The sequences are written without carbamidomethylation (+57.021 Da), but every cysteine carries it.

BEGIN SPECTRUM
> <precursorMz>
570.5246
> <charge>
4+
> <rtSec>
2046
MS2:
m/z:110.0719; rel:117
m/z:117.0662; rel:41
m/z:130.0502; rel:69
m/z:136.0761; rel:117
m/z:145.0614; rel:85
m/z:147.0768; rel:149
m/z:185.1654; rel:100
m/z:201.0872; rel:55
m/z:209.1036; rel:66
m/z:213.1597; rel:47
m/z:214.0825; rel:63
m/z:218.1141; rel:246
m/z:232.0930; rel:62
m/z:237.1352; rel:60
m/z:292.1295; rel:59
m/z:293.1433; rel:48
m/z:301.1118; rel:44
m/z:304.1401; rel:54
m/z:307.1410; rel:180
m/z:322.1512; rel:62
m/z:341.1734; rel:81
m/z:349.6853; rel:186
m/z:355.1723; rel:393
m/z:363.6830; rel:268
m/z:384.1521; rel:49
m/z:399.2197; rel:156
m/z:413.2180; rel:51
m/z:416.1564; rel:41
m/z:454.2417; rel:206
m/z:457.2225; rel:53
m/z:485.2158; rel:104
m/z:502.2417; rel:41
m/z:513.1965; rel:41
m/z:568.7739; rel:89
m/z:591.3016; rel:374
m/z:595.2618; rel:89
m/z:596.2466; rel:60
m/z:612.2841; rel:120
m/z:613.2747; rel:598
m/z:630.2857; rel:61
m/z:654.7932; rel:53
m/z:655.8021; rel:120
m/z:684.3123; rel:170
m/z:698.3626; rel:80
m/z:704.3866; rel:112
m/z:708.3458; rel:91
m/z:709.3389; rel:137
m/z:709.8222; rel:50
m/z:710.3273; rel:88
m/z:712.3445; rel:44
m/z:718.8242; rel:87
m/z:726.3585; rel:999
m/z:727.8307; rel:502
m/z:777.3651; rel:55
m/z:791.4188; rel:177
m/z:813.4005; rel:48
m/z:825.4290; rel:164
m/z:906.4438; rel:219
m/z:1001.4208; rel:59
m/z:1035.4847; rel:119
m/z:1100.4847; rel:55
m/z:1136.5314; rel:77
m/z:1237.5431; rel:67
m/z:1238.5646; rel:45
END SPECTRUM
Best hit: PSHYQLVSGSSTEDSLHVHAQ
Conf.: 99%
Chemical formula: C97H147N29O35; Mass error: +3.4 ppm; Bonds covered: 18 of 20; Protein match: E3 ubiquitin-protein ligase RNF19B (RNF19B, Q6ZMZ0); Species: Homo sapiens; Precursor neutral mass: 2278.069 Da; Order not shown by the fragments: P1-H3
Identified fragments:
726.36 b6
613.27 b5
727.83 y14^2
355.17 y3
591.30 y5
363.68 b6^2
218.11 y2
906.44 y8
454.24 y4
307.14 b5^2
791.42 y7
684.31 y13^2
825.43 b7
147.08 y1
709.34 b6-NH3
612.28 y11^2
655.80 y12^2
1035.48 y9
110.07 imm H
136.08 imm Y
704.39 y6
485.22 b4
185.17 int. LV-CO
708.35 b6-H2O
568.77 y10^2
595.26 b5-H2O
718.82 y14-H2O^2
145.06 int. SG
698.36 a6
1136.53 y10
130.05 y1-NH3
209.10 int. HA
214.08 int. SGS-H2O
232.09 int. SGS
322.15 b3
596.25 b5-NH3
237.14 int. HV
292.13 int. YQ
777.37 y15^2
201.09 y2-NH3
304.14 b3-H2O
457.22 a4
413.22 b7^2
213.16 int. LV
117.07 int. SG-CO

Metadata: Sample organism: Homo sapiens. Spectra were acquired by HCD fragmentation.